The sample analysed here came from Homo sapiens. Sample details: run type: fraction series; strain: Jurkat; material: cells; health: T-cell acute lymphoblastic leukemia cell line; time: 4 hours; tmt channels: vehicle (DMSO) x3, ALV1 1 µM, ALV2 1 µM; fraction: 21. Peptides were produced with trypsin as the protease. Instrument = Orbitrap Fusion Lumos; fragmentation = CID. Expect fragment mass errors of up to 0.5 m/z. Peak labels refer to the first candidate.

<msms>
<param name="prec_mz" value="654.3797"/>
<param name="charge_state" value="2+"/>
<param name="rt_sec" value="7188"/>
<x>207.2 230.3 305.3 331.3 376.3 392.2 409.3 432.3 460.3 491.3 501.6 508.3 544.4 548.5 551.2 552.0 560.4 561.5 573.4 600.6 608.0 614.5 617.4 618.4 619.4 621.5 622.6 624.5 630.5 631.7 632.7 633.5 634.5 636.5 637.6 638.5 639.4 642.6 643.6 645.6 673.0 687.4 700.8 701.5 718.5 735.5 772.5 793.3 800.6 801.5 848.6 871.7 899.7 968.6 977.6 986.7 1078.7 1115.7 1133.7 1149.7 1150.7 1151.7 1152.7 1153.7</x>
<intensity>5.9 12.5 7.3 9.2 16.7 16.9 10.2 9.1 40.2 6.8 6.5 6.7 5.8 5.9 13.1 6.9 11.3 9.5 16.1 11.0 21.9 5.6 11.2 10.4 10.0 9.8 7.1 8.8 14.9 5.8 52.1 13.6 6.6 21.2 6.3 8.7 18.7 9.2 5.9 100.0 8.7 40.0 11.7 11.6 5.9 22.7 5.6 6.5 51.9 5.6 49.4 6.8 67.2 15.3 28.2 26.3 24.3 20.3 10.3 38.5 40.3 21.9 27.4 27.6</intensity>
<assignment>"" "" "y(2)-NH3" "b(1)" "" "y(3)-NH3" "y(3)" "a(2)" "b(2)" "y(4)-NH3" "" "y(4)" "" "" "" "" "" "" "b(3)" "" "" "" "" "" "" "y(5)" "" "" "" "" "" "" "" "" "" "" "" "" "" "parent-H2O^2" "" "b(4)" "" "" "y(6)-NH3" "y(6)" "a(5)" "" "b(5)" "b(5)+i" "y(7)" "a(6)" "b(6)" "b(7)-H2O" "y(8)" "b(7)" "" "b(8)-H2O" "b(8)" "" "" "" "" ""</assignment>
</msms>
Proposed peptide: [TMT6plex]-TEINLVSFR 99%
Mods: a TMT 6/10/11-plex tag on the N-terminus
Theoretical neutral mass: 1306.7448 Da
Precursor mass error: +0.0 ppm
Observed mass: 1306.745 Da